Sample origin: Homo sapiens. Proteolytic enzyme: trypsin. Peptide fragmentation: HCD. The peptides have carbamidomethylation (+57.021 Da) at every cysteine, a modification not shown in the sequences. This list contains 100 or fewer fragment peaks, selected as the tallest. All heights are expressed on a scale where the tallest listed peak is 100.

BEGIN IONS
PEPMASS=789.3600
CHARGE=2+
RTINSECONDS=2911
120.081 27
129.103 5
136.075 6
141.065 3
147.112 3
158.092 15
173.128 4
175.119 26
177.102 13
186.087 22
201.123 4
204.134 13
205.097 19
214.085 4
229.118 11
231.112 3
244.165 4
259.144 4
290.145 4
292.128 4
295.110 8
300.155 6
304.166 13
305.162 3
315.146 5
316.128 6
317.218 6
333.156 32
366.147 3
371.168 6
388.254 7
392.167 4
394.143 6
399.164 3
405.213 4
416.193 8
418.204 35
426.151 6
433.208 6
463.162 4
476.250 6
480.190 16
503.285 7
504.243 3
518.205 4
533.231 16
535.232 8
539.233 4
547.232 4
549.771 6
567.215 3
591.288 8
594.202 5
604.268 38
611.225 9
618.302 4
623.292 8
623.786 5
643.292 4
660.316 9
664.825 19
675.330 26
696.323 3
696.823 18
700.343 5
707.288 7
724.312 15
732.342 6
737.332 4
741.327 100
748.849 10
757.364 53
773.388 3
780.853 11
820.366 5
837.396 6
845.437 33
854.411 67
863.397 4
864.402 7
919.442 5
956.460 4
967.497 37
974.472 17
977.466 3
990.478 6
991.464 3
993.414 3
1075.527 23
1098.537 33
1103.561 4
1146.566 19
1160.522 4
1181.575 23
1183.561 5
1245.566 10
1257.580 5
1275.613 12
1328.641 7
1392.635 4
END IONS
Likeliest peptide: NAFM[Oxidation]MLIHADQDR (very high)
Mass error: -4.6 ppm
Matched intensity: 66%
Source protein: Coatomer subunit beta (COPB1, P53618)
Protein positions: 192-204
Neutral mass: 1576.705 Da
Residues the ladder does not order: none
Annotated peaks:
741.327,y6+
854.411,y7+
757.364,precursor-CH4SO++
604.268,y5+
967.497,y8+
418.204,y3+
1098.537,y9+
333.156,b3+
120.081,imm(F)
175.119,y1+
1181.575,y10-CH4SO+
186.087,b2+
664.825,y11-CH4SO++
696.823,y11++
480.190,b4+
533.231,y4+
724.312,b6+
158.092,a2+
780.853,precursor-NH3++
1245.566,y10+
660.316,b6-CH4SO+
295.110,int(FM[Oxidation])
623.292,y10++
591.288,y10-CH4SO++
416.193,b4-CH4SO+
707.288,b6-NH3+
1328.641,y11-CH4SO+
732.342,y12++
837.396,b7+
549.771,y9++
316.128,b3-NH3+
371.168,y6++
426.151,int(FM[Oxidation]M)
315.146,b3-H2O+
700.343,y12-CH4SO++
820.366,b7-NH3+
594.202,b5-NH3+
290.145,y2+
392.167,int(M[Oxidation]ML)
463.162,b4-NH3+
547.232,b5-CH4SO+
1392.635,y11+
539.233,int(FM[Oxidation]ML)
1160.522,b10+
366.147,int(AFM[Oxidation])
696.323,a6+
305.162,a3+
Probable co-eluting peptide: IAYQLAVEAESEQK (2+, m/z 789.90): y1+ 147.112, b4+ 476.250, y8+ 919.442, y9+ 990.478, y10+ 1103.561